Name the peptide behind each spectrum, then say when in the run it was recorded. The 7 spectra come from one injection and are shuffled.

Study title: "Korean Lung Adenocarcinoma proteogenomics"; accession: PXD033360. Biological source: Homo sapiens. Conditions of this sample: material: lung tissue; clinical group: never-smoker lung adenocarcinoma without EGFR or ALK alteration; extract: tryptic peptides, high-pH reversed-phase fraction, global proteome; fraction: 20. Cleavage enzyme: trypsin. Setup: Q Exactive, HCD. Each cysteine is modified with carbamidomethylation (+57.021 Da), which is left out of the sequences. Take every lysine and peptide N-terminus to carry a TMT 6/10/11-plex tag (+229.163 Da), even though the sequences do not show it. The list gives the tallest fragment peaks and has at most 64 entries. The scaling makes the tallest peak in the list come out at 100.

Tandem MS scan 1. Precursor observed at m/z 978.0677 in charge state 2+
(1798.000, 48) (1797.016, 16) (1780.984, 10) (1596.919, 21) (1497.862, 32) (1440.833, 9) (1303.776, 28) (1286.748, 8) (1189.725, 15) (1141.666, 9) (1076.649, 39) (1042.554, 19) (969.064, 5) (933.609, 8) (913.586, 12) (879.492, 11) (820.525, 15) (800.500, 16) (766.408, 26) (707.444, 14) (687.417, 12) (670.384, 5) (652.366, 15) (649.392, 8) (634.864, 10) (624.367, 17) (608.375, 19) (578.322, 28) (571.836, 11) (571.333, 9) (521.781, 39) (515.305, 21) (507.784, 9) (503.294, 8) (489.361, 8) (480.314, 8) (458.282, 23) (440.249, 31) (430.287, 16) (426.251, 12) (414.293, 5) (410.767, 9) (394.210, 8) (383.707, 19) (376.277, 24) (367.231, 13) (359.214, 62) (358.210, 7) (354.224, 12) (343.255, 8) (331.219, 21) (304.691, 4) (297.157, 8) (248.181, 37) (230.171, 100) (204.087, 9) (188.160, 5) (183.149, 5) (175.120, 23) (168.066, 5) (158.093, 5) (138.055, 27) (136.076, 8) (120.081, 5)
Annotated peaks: 175.120 [y1 +R] | 503.294 [y4 +QLS] | 687.417 [y6 +AL] | 800.500 [y7 +L] | 913.586 [y8 +I] | 1076.649 [y9 +Y] | 1189.725 [y10 +I] | 1303.776 [y11 +N] | 1440.833 [y12 +H] | 1497.862 [y13 +G] | 1596.919 [y14 +V] | 359.214 [b1 +E] | 458.282 [b2 +V] | 515.305 [b3 +G] | 652.366 [b4 +H] | 766.408 [b5 +N] | 879.492 [b6 +I] | 1042.554 [b7 +Y] | 521.781 [b7^2] | 578.322 [b8^2 +I] | 634.864 [b9^2 +L] | 670.384 [b10^2 +A] | 158.093 [y1-17] | 358.210 [y3-17] | 1286.748 [y11-17] | 331.219 [a1] | 430.287 [a2] | 624.367 [a4] | 969.064 [precursor-18^2] | 136.076 [Imm-Y] | 230.171 [whole tag]
Candidates, best first:
1. EVGHNIYILALQLSR | 99%
Elution time: 163.4 minutes

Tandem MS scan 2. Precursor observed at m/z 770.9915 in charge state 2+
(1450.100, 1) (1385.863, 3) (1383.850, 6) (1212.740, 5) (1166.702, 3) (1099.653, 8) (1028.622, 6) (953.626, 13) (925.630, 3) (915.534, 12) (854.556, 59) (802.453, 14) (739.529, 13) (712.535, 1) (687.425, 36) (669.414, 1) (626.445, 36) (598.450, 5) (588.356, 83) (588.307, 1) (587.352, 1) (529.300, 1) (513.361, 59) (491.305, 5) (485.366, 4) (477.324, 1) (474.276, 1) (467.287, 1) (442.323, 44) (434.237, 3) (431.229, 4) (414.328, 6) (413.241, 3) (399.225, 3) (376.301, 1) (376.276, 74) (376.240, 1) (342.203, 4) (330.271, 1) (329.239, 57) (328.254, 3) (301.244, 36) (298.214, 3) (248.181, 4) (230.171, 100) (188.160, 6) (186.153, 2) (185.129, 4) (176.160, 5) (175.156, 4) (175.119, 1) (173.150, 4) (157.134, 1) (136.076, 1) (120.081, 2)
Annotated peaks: 376.276 [y1 +K] | 491.305 [y2 +D] | 588.356 [y3 +P] | 687.425 [y4 +V] | 802.453 [y5 +D] | 915.534 [y6 +L] | 1028.622 [y7 +L] | 1099.653 [y8 +A] | 1212.740 [y9 +L] | 329.239 [b1 +V] | 442.323 [b2 +L] | 513.361 [b3 +A] | 626.445 [b4 +L] | 739.529 [b5 +L] | 854.556 [b6 +D] | 953.626 [b7 +V] | 474.276 [y2-17] | 669.414 [y4-18] | 301.244 [a1] | 414.328 [a2] | 485.366 [a3] | 598.450 [a4] | 925.630 [a7] | 157.134 [LA-28 internal] | 185.129 [LA internal] | 298.214 [LAL internal] | 342.203 [LLD internal] | 413.241 [ALLD internal] | 230.171 [whole tag]
Candidates, best first:
1. VLALLDVPDK | 99%
Elution time: 170.4 minutes

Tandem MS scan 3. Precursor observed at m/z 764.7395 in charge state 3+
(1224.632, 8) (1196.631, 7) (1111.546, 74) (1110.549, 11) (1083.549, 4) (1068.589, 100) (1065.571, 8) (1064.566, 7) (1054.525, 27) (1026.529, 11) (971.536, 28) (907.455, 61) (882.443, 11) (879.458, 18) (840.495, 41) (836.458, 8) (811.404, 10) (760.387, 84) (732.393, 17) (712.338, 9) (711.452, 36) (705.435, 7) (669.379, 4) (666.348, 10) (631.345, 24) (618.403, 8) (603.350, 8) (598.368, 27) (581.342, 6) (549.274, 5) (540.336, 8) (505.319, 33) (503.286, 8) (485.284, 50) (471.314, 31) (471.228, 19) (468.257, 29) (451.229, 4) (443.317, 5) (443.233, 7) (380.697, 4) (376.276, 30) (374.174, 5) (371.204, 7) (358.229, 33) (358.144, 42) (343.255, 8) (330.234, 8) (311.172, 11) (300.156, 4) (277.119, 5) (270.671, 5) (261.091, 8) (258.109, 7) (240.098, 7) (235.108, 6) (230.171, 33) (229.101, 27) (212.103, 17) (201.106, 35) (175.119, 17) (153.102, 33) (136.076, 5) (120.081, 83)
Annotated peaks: 175.119 [y1 +R] | 485.284 [y4 +PNV] | 598.368 [y5 +L] | 711.452 [y6 +I] | 840.495 [y7 +E] | 971.536 [y8 +M] | 1068.589 [y9 +P] | 358.229 [b1 +Q] | 471.314 [b2 +L] | 631.345 [b3 +C] | 760.387 [b4 +E] | 907.455 [b5 +F] | 1054.525 [b6 +F] | 1111.546 [b7 +G] | 1224.632 [b8 +I] | 371.204 [y3-17] | 468.257 [y4-17] | 581.342 [y5-17] | 330.234 [a1] | 443.317 [a2] | 603.350 [a3] | 732.393 [a4] | 879.458 [a5] | 1026.529 [a6] | 1083.549 [a7] | 1196.631 [a8] | 201.106 [PM-28 internal] | 212.103 [PN internal] | 229.101 [PM internal] | 261.091 [ME internal] | 277.119 [EF internal] | 311.172 [PNV internal] | 358.144 [PME internal] | 374.174 [MEI internal] | 471.228 [IPME internal] | 120.081 [Imm-F] | 230.171 [whole tag]
Candidates, best first:
1. QLCEFFGIPMEILPNVR | 99%
Further peaks fit a co-eluting peptide: LCYVALDFEQEM(ox)AMAASSSSLEK, 4+, precursor 764.38. Ions: 376.276 [y1] | 503.286 [b2] | 505.319 [y2] | 618.403 [y3] | 666.348 [b3] | 705.435 [y4] | 836.458 [b5] | 1064.566 [b7]
Elution time: 180.4 minutes

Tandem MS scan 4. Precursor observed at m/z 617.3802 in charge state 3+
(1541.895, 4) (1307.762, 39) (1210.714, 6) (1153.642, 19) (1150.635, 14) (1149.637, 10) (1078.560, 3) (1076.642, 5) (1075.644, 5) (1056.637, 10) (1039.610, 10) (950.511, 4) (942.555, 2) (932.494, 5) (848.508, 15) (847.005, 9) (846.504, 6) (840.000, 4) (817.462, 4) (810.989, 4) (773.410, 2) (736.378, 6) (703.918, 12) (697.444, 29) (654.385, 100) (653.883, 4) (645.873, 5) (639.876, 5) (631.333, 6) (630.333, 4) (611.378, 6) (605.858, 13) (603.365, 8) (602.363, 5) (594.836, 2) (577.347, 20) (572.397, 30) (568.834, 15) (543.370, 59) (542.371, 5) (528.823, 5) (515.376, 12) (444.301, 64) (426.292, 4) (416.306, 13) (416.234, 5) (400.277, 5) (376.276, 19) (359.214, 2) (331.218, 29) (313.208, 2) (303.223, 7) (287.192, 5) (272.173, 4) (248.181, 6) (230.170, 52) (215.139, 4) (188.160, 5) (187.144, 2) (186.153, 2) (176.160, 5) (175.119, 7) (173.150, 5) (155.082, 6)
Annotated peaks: 376.276 [y1 +K] | 572.397 [y3 +PV] | 1056.637 [y8] | 528.823 [y8^2] | 577.347 [y9^2 +P] | 1210.714 [y10 +G] | 605.858 [y10^2] | 1307.762 [y11 +P] | 654.385 [y11^2] | 703.918 [y12^2 +V] | 331.218 [b1 +T] | 444.301 [b2 +L] | 543.370 [b3 +V] | 697.444 [b5 +PG] | 639.876 [b11^2] | 942.555 [y7-17] | 1039.610 [y8-17] | 568.834 [y9-17^2] | 645.873 [y11-17^2] | 426.292 [b2-18] | 303.223 [a1] | 416.306 [a2] | 515.376 [a3] | 611.378 [precursor-18^3] | 155.082 [PG internal] | 230.170 [whole tag]
Candidates, best first:
1. TLVPGPPGSSRPVK | 99%
Elution time: 113.6 minutes

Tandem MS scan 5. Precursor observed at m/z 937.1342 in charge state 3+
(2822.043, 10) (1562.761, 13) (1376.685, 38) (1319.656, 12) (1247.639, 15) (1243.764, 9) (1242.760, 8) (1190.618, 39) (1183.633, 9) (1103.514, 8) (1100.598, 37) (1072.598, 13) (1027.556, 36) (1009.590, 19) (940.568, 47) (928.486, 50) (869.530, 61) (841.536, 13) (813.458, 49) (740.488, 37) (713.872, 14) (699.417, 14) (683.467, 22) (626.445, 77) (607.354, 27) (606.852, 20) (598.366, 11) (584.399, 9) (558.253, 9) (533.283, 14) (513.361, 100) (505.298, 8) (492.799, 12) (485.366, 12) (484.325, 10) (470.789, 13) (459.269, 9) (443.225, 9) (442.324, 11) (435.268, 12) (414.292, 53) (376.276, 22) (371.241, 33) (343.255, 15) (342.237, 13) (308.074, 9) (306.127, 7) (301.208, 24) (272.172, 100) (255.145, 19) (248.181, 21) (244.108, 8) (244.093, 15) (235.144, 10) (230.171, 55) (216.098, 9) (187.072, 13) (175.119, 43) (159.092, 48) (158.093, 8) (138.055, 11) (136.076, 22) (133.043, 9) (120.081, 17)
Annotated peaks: 175.119 [y1 +R] | 272.172 [y2 +P] | 371.241 [y3 +V] | 484.325 [y4 +L] | 598.366 [y5 +N] | 699.417 [y6 +T] | 813.458 [y7 +N] | 928.486 [y8 +D] | 1027.556 [y9 +V] | 1190.618 [y10 +Y] | 1319.656 [y11 +E] | 1376.685 [y12 +G] | 1562.761 [y13 +W] | 301.208 [b1 +A] | 414.292 [b2 +L] | 513.361 [b3 +V] | 626.445 [b4 +I] | 683.467 [b5 +G] | 740.488 [b6 +G] | 869.530 [b7 +E] | 940.568 [b8 +A] | 1100.598 [b9 +C] | 1247.639 [b10 +M(ox)] | 158.093 [y1-17] | 255.145 [y2-17] | 1183.633 [b10-64] | 485.366 [a3] | 841.536 [a7] | 1072.598 [a9] | 187.072 [GE internal] | 216.098 [NT internal] | 244.093 [GGE internal] | 244.108 [WG internal] | 308.074 [CM(ox) internal] | 443.225 [NTNL internal] | 133.043 [Imm-C(cam)] | 136.076 [Imm-Y] | 159.092 [Imm-W] | 230.171 [whole tag]
Candidates, best first:
1. ALVIGGEACM(ox)WGEYVDNTNLVPR | 99%
Elution time: 170.5 minutes

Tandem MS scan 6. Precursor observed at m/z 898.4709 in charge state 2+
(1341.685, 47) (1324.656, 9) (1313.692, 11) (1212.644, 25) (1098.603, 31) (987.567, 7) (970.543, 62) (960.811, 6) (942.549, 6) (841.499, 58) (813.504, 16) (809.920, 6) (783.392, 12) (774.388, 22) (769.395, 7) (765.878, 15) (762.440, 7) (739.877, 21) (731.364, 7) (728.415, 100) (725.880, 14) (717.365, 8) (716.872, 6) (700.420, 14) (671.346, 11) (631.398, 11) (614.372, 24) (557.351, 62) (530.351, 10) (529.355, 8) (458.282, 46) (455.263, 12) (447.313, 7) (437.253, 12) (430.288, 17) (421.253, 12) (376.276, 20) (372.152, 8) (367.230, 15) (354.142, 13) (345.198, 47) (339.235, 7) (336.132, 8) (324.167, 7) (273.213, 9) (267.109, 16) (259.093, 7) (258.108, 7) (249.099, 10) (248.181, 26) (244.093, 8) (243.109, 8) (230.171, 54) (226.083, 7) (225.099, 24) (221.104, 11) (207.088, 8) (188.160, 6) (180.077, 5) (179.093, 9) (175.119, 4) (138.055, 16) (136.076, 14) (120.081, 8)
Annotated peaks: 455.263 [y4] | 345.198 [b1 +D] | 458.282 [b2 +L] | 557.351 [b3 +V] | 614.372 [b4 +G] | 728.415 [b5 +N] | 841.499 [b6 +I] | 970.543 [b7 +E] | 1098.603 [b8 +Q] | 1212.644 [b9 +N] | 1341.685 [b10 +E] | 739.877 [b11^2 +H] | 783.392 [b12^2 +S] | 437.253 [y4-18] | 1324.656 [b10-17] | 731.364 [b11-17^2] | 774.388 [b12-18^2] | 430.288 [a2] | 529.355 [a3] | 700.420 [a5] | 813.504 [a6] | 942.549 [a7] | 1313.692 [a10] | 207.088 [HS-18 internal] | 225.099 [HS internal] | 226.083 [NE-18 internal] | 243.109 [QN internal] | 244.093 [NE internal] | 249.099 [EH-18 internal] | 258.108 [EQ internal] | 267.109 [EH internal] | 324.167 [HSV internal] | 336.132 [EHS-18 internal] | 354.142 [EHS internal] | 372.152 [EQN internal] | 230.171 [whole tag]
Candidates, best first:
1. DLVGNIEQNEHSVI | 99%
Elution time: 152.1 minutes

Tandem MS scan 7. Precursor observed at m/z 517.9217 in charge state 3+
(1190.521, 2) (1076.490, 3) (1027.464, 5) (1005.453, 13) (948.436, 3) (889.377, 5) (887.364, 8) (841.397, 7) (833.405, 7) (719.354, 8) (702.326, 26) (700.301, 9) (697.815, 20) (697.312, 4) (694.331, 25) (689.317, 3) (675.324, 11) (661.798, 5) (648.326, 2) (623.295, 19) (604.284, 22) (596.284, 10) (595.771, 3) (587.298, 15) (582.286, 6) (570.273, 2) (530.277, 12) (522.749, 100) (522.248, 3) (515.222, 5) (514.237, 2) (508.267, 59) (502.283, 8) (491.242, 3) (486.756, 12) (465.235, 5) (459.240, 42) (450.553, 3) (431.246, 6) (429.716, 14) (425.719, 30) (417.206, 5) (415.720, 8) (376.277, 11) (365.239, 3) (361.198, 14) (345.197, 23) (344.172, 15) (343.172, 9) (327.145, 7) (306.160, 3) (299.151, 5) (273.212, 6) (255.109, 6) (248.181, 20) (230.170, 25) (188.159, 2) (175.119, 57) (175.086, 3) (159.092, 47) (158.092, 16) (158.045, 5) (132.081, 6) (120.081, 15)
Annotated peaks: 175.119 [y1 +R] | 361.198 [y2 +W] | 508.267 [y3 +F] | 623.295 [y4 +D] | 694.331 [y5 +A] | 425.719 [y6^2 +R] | 604.284 [y10^2] | 345.197 [b1 +D] | 459.240 [b2 +N] | 530.277 [b3 +A] | 587.298 [b4 +G] | 702.326 [b5 +D] | 429.716 [b6^2 +R] | 465.235 [b7^2 +A] | 522.749 [b8^2 +D] | 596.284 [b9^2 +F] | 689.317 [b10^2 +W] | 158.092 [y1-17] | 344.172 [y2-17] | 491.242 [y3-17] | 833.405 [y6-17] | 417.206 [y6-17^2] | 948.436 [y7-17] | 1005.453 [y8-17] | 1076.490 [y9-17] | 595.771 [y10-17^2] | 570.273 [b4-17] | 841.397 [b6-17] | 1027.464 [b8-17] | 514.237 [b8-17^2] | 431.246 [a2] | 502.283 [a3] | 343.172 [DRA internal] | 120.081 [Imm-F] | 159.092 [Imm-W] | 230.170 [whole tag]
Candidates, best first:
1. DNAGDRADFWR | 99%
Elution time: 113.1 minutes